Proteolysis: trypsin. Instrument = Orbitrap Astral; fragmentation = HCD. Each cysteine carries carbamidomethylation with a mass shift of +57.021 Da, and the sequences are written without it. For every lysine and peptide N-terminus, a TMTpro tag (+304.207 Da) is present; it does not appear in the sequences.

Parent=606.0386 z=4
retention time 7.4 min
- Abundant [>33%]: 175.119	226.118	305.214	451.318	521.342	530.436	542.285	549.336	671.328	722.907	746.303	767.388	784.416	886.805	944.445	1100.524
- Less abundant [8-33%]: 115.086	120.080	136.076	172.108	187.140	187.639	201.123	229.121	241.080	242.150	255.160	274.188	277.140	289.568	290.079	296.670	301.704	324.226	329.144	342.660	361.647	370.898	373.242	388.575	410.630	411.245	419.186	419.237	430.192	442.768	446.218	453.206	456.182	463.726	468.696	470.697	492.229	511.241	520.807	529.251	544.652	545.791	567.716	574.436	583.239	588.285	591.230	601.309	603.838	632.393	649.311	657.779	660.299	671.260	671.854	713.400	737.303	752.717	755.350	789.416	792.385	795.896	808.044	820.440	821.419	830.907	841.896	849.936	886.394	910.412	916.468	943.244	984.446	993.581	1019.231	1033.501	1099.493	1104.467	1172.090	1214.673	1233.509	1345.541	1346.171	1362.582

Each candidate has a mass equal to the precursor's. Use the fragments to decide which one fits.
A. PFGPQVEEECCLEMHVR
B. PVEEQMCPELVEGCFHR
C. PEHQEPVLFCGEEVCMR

A (PFGPQVEEECCLEMHVR). Compare the matched b and y ions: 11 for A, 1 for B and 1 for C.

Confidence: firm
Fragment matches:
ion	m/z
imm(F)	120.080
y1	175.119
y2	274.188
intact tag	305.214
y3	411.245
y7-H2O++	463.726
a2	521.342
y4	542.285
b2	549.336
y5	671.328
y11-H2O++	737.303
y11++	746.303
y6-NH3	767.388
y6	784.416
y7	944.445
y8	1104.467
y9	1233.509
y10-NH3	1345.541